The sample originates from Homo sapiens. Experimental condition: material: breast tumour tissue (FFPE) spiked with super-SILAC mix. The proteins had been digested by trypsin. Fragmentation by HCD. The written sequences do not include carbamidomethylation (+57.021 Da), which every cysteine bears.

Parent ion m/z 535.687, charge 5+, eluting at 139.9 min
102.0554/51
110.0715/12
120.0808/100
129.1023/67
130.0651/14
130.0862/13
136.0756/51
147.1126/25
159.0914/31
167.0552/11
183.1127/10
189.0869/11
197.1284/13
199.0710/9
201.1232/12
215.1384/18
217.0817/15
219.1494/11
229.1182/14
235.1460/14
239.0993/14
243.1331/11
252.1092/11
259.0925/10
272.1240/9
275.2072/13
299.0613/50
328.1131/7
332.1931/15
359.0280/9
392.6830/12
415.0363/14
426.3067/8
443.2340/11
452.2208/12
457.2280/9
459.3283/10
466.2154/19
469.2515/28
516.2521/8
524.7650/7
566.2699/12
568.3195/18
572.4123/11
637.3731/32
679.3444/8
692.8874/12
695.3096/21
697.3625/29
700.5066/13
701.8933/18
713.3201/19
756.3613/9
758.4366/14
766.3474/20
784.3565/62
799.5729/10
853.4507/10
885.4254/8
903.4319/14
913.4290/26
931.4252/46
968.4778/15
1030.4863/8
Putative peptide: EGRPSGEAFVELESEEEVKLALKK
Confidence: 99%
Bonds covered: 13 of 23
Protein match: Heterogeneous nuclear ribonucleoprotein H2 (HNRNPH2, P55795)
Residues: 50-73
Organism: Homo sapiens
Observed mass: 2673.399 Da
Identified fragments: 102.06 [a1], 120.08 [immonium F], 129.10 [y1-18], 130.09 [y1-17], 147.11 [y1], 189.09 [internal ES-28], 199.07 [internal ES-18], 201.12 [internal VE-28], 215.14 [internal EL-28], 217.08 [internal ES], 229.12 [internal VE], 243.13 [internal EL], 259.09 [internal EE], 275.21 [y2], 392.68 [b8(2+)], 426.31 [internal KLAL], 459.33 [y4], 466.22 [b9(2+)], 566.27 [b6-18], 572.41 [y5], 637.37 [y11(2+)], 692.89 [y12-18(2+)], 695.31 [b7-18], 700.51 [y6], 701.89 [y12(2+)], 713.32 [b7], 756.36 [a8], 758.44 [y13(2+)], 766.35 [b8-18], 784.36 [b8], 799.57 [y7], 903.43 [a9], 931.43 [b9], 1030.49 [b10]